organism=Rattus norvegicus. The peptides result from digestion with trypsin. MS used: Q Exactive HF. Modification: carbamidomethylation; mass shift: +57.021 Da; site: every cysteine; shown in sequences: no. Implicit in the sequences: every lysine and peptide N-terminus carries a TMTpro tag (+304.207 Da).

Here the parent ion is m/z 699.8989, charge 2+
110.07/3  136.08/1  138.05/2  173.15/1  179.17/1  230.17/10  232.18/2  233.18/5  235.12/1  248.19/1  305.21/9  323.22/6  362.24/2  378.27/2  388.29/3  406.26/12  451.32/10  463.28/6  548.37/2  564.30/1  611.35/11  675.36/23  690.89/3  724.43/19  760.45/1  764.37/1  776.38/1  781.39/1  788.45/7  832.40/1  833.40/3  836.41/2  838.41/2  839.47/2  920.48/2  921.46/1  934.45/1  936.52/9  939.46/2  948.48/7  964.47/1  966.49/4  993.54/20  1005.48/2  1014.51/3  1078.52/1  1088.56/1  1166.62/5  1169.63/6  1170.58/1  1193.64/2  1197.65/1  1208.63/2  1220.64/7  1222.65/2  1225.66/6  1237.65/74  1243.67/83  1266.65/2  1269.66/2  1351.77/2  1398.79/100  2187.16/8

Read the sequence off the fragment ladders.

With a charge of 2+, the precursor at m/z 699.8989 amounts to 1397.783 Da as a neutral molecule.

y ladder, starting at 19.018 for water plus a proton, read from the C-terminus:
y1 451.32: +432.30 = K(+304.21)
y2 611.35: +160.03 = C(+57.02)
y3 724.43: +113.08 = L/I
y4 839.47: +115.04 = D
y5 936.52: +97.05 = P
y6 993.54: +57.02 = G
Interval from the last y ion to the full peptide (MH+): 405.25 = T with the terminal +304.21

b fragments, read from the N-terminus, starting with one proton (1.007):
b1 406.26: +405.25 = T with the terminal +304.21
b2 463.28: +57.02 = G
b4 675.36: +212.08 = possibly D + P
b5 788.45: +113.09 = L/I
b6 948.48: +160.03 = C(+57.02)
The last b ion falls 432.30 short of MH+ minus water, which corresponds to K(+304.21)

The peptide TGPDLCK is the match, with a theoretical mass of 1397.783 Da. The steps do not tell L from I, so the letters chosen there are not shown by the ladders.

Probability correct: 0.99
Annotated peaks: whole tag 305.21; a1+ 378.27; b1+ 406.26; y1+ 451.32; b2+ 463.28; y2+ 611.35; b4+ 675.36; prec-H2O++ 690.89; y3+ 724.43; a5+ 760.45; b5+ 788.45; y4+ 839.47; a6+ 920.48; y5+ 936.52; b6+ 948.48; y6+ 993.54; prec+ 1398.79